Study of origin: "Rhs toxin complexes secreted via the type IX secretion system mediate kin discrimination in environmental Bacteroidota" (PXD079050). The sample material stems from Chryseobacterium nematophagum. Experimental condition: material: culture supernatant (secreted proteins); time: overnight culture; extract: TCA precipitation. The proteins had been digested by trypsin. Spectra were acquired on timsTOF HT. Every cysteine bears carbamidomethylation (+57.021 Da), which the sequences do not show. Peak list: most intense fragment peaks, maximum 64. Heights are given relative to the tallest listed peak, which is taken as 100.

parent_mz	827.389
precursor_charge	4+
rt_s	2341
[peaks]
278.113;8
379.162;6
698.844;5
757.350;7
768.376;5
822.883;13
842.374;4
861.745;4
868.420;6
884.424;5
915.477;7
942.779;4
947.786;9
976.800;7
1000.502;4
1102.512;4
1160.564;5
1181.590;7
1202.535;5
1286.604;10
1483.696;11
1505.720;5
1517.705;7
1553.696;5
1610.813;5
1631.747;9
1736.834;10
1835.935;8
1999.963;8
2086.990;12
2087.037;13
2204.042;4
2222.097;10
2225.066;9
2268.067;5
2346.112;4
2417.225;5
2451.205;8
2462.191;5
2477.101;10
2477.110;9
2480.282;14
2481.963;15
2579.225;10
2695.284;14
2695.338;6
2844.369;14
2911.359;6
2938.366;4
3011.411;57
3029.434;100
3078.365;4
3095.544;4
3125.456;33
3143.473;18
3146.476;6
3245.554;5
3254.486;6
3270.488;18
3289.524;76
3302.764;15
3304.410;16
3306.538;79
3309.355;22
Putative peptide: YNTSFNENLHSYVNNINTHEGGTHLAGFR
Conf.: 0.90
Modifications: none
Molecular formula: C144H208N44O47
Calculated monoisotopic mass: 3305.5239 Da
Protein: DNA gyrase subunit B (gyrB, A0A3M7LE04)
Residues: 263-291
Assignments: 278.113 [b2]; 379.162 [b3]; 698.844 [y13 2+]; 822.883 [precursor-H2O 4+]; 842.374 [b14 2+]; 915.477 [y9]; 947.786 [y25 3+]; 976.800 [b26 3+]; 1000.502 [y18 2+]; 1160.564 [y21-NH3 2+]; 1181.590 [y11]; 1202.535 [b10-H2O]; 1999.963 [y18]; 2086.990 [y19]; 2451.205 [y22]; 2911.359 [b26-NH3]; 3011.411 [y27-H2O]; 3029.434 [y27]; 3125.456 [y28-H2O]; 3143.473 [y28]; 3306.538 [precursor]